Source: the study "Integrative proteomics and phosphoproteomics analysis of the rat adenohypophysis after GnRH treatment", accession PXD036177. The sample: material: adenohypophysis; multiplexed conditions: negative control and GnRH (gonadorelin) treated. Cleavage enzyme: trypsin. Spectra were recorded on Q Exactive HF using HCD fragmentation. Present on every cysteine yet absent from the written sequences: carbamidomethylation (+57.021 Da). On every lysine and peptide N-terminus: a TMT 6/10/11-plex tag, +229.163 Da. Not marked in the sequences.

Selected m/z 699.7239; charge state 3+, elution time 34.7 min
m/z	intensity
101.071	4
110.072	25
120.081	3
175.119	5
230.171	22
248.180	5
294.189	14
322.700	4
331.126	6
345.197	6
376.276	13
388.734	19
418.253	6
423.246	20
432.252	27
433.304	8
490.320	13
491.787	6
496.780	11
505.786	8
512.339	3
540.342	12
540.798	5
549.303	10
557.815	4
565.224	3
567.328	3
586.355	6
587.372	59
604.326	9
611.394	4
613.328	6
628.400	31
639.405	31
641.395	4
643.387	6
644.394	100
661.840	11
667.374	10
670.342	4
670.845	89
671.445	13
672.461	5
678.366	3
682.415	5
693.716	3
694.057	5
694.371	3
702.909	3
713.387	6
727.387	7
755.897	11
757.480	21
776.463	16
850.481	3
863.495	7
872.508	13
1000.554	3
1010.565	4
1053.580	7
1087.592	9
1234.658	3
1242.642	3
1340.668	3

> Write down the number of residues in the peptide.
A total of 17 residues.

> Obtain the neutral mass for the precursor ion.
Computed: 2096.150 Da. Method: (m/z − 1.00728) × 3.

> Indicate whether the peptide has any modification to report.
No, none.

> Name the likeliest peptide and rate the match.
PGGVVHSFSQDIGPGGK
Confidence: very high, 99%

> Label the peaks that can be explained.
imm(Q)	101.07
imm(H)	110.07
imm(F)	120.08
cleaved tag	230.17
y4++	294.19
y5++	322.70
int SQD	331.13
y1	376.28
b6++	388.73
b7-H2O++	423.25
b7++	432.25
y3	490.32
b8-H2O++	496.78
b8++	505.79
b9++	549.30
y4	587.37
b10-H2O++	604.33
b10++	613.33
b5	639.41
y5	644.39
b11-H2O++	661.84
b11++	670.85
precursor-H2O+++	693.72
precursor-H2O+++ isotope	694.06
b12++	727.39
b13++	755.90
y6	757.48
b6	776.46
b7	863.50
y7	872.51
y8	1000.55
b8	1010.57
y9	1087.59
y10	1234.66
b11	1340.67

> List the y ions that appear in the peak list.
y1, y3, y4, y5, y6, y7, y8, y9 and y10.

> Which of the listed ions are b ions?
b5, b6, b7, b8, b9, b10, b11, b12 and b13.

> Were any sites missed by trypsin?
No, none.

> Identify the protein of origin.
Myeloid-derived growth factor (Mydgf, A0A8I5ZTQ0), residues 37 to 53.